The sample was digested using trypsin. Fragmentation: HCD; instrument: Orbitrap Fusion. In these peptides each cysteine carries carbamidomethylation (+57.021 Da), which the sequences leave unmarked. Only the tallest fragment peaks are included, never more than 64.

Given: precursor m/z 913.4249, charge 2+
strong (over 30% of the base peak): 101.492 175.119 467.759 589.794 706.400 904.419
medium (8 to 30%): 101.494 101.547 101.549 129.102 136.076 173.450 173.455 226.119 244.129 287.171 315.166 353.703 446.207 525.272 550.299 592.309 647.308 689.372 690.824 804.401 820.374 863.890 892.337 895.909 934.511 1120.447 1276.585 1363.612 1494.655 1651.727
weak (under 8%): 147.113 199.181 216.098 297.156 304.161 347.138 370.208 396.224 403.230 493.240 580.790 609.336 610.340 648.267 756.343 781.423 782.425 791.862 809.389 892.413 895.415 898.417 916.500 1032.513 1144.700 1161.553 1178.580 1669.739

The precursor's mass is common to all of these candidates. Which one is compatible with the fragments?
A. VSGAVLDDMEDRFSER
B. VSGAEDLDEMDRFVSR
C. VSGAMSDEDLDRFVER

C, VSGAMSDEDLDRFVER. Count of matched b and y ions: 10 for A, 8 for B and 22 for C.

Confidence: very strong
Peak labels:
| m/z | ion |
|---|---|
| 175.12 | y1 |
| 216.10 | internal SGA |
| 226.12 | b3-H2O |
| 244.13 | b3 |
| 287.17 | a4 |
| 297.16 | b4-H2O |
| 304.16 | y2 |
| 315.17 | b4 |
| 347.14 | internal SGAM |
| 403.23 | y3 |
| 446.21 | b5 |
| 525.27 | y8++ |
| 550.30 | y4 |
| 580.79 | y9-H2O++ |
| 589.79 | y9++ |
| 647.31 | y10++ |
| 648.27 | b7 |
| 689.37 | y5-NH3 |
| 690.82 | y11++ |
| 706.40 | y5 |
| 756.34 | y12++ |
| 791.86 | y13++ |
| 804.40 | y6-NH3 |
| 820.37 | y14++ |
| 863.89 | y15++ |
| 892.34 | b9 |
| 904.42 | p-H2O++ |
| 916.50 | y7-H2O |
| 934.51 | y7 |
| 1032.51 | y8-NH3 |
| 1120.45 | b11 |
| 1161.55 | y9-NH3 |
| 1178.58 | y9 |
| 1276.59 | y10-NH3 |
| 1363.61 | y11-NH3 |
| 1494.66 | y12-NH3 |
| 1651.73 | b15 |